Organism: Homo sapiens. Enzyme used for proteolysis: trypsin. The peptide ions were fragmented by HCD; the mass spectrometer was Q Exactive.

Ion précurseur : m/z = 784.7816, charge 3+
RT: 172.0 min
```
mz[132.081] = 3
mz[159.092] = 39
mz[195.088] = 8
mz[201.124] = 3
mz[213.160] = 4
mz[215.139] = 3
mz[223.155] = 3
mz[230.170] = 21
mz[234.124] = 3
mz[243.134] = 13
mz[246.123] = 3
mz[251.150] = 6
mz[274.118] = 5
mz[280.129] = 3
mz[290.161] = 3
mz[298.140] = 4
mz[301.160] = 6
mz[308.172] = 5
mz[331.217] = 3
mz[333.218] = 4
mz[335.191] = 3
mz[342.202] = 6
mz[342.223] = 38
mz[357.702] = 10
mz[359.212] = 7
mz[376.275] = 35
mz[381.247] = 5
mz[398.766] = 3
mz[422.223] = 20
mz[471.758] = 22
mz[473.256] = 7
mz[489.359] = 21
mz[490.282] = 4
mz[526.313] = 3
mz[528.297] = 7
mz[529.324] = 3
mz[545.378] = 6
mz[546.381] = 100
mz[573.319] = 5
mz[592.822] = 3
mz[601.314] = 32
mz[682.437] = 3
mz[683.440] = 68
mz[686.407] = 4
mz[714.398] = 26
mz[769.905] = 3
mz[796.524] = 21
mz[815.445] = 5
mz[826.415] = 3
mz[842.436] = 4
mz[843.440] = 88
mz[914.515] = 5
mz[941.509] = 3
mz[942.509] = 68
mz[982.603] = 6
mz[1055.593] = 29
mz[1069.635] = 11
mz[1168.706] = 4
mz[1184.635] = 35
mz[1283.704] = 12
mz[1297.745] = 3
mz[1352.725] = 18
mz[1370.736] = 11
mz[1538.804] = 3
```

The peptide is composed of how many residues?
16 residues long.

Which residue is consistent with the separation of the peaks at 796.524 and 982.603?
The separation is 186.079, consistent with tryptophan (W) at residue mass 186.079.

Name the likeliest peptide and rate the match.
[+229.1629]-ENQLEVLEVSWLHGLK[+229.1629]
Confidence: 0.99
Not ruled out: none

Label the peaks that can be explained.
376.28 y1+
489.36 y2+
546.38 y3+
683.44 y4+
342.22 y4++
796.52 y5+
398.77 y5++
982.60 y6+
1069.64 y7+
1168.71 y8+
1297.75 y9+
359.21 b1+
473.26 b2+
601.31 b3+
714.40 b4+
843.44 b5+
942.51 b6+
1055.59 b7+
1184.64 b8+
1283.70 b9+
1370.74 b10+
526.31 y7-H2O++
826.42 b5-NH3+
1352.73 b10-H2O+
1538.80 b11-H2O+
331.22 a1+
573.32 a3+
686.41 a4+
815.45 a5+
914.52 a6+
195.09 int. HG
213.16 int. VL
215.14 int. LE-CO
223.16 int. LH-CO
243.13 int. LE
246.12 int. SW-CO
251.15 int. LH
274.12 int. SW
308.17 int. LHG
342.20 int. LEV
159.09 imm W
230.17 whole tag

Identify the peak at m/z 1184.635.
The ion observed at m/z 1184.635 is b8+. It represents the first 8 residues (ENQLEVLE), charge 1+.

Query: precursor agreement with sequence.
Error in ppm: -1.1 (calculated m/z 784.7824).

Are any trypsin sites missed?
No missed sites.